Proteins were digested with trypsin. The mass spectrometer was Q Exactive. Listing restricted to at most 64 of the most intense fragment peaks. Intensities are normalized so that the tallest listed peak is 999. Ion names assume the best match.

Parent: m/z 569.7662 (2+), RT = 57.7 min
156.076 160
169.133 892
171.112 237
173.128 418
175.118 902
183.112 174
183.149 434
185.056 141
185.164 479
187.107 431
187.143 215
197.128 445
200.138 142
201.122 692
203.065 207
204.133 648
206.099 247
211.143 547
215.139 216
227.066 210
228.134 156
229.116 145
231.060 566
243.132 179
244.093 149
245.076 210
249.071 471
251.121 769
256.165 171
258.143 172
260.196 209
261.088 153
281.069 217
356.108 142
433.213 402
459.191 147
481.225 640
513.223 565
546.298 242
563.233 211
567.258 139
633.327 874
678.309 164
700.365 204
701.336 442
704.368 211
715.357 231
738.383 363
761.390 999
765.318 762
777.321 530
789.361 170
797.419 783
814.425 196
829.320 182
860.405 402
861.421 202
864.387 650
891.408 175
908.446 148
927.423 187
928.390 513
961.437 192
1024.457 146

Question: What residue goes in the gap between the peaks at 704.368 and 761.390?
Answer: Subtraction gives 57.022, which matches the residue mass of glycine (G) (57.021).

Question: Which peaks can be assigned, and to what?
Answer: y1 at 175.118, y4 at 433.213, y5 at 546.298, y6 at 633.327, y7 at 704.368, y8 at 761.390, y9 at 908.446, b2 at 231.060, a2 at 203.065, internal-LSG at 258.143

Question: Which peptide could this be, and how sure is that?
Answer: {"DDFGASLSGNR": "90%"}